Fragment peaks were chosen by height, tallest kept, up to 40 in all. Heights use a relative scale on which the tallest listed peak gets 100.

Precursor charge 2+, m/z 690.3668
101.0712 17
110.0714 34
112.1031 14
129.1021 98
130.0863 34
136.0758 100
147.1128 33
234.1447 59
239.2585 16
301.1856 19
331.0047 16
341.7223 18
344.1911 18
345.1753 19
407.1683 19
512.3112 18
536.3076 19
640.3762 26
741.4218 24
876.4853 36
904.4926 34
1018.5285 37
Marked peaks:
136.0758 imm Y
129.1021 y1-H2O+
234.1447 y2+
1018.5285 b9+
130.0863 y1-NH3+
904.4926 b8+
147.1128 y1+
640.3762 b6+
741.4218 b7+
345.1753 y3-NH3+
512.3112 b4+
344.1911 y3-H2O+
101.0712 imm Q
Match: LRELGATYNQSK (high)
Mods: none | Precursor mass error: -1.0 ppm | Backbone bonds with an ion: 7 of 11 | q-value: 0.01

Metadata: Species listed for the study: Homo sapiens and Mus musculus. The study profiles the proteome of exosomes and exomeres from cancer cell lines, tissue explants, plasma and other bodily fluids to find pan-exosome markers and cancer-specific exosomal protein biomarkers. Experimental condition: strain: Pan02 (pancreatic cancer cell line); material: exosomes from cell culture supernatant; extract: sequential ultracentrifugation, tryptic digest. The sample was digested using trypsin. Precursor fragmentation: HCD.